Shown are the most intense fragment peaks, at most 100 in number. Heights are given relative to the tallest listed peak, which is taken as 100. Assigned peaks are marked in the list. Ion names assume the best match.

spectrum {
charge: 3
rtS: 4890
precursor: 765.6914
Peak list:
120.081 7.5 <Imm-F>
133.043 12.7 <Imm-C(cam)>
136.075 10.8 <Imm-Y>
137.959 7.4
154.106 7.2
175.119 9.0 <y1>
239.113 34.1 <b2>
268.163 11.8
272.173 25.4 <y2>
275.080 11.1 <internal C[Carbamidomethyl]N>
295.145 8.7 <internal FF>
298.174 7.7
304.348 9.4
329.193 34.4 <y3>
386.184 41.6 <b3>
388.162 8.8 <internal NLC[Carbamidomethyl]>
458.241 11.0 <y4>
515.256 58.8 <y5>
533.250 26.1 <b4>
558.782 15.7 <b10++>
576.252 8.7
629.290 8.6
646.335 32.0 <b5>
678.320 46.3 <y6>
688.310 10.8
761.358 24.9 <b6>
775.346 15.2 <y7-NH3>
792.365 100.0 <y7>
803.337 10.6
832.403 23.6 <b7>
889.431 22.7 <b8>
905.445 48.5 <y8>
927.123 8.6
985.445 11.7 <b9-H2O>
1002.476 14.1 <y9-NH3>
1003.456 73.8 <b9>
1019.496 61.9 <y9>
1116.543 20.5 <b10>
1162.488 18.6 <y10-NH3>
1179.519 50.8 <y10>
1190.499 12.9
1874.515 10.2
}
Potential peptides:
#1 THFFLN[Deamidated]AGNLC[Carbamidomethyl]NLNYGEGPR: 99%
PTMs: deamidation on N6 and carbamidomethylation on C11; Chemical formula: C101H147N29O31S; Monoisotopic mass: 2294.0539 Da; Mass error: -0.6 ppm; Explained intensity: 89%; Bonds covered: 18 of 19; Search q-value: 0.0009; From protein: Sorting and assembly machinery component 50 homolog (Samm50, Q6AXV4); Organism: Rattus norvegicus; Neutral mass: 2294.052 Da; Stretches of unproven order: T1-H2

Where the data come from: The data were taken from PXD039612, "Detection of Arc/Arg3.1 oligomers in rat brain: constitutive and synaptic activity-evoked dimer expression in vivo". In terms of species, the sample is from Rattus norvegicus. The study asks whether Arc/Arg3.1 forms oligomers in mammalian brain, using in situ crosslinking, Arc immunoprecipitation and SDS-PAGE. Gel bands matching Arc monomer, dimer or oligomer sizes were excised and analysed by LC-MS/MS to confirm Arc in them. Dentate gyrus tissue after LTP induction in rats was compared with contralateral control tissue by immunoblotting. The proteins were cleaved with trypsin. The spectra come from Orbitrap Exploris 480, and fragmentation was by HCD.